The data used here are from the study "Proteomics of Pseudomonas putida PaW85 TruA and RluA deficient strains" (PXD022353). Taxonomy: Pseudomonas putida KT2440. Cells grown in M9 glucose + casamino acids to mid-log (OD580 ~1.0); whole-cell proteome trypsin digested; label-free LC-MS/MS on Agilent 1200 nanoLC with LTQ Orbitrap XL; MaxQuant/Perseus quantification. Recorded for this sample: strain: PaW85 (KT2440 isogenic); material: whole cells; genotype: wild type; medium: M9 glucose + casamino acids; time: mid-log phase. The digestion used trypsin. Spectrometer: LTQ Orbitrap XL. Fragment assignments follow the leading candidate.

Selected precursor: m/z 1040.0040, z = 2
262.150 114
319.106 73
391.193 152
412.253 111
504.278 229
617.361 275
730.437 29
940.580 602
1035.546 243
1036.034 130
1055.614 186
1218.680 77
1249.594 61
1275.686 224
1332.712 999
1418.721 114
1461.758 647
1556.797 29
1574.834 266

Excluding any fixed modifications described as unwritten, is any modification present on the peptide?
Yes, specifically carbamidomethylation on C4.

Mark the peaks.
- 262.150: y2
- 391.193: y3
- 504.278: y4
- 617.361: y5
- 730.437: y6
- 940.580: y8
- 1055.614: y9
- 1218.680: y10
- 1275.686: y11
- 1332.712: y12
- 1461.758: y13
- 1574.834: y14
- 319.106: SC[+57.0215]A internal

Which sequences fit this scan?
1. GESC[+57.0215]ALEGGYDPIILLESR 99%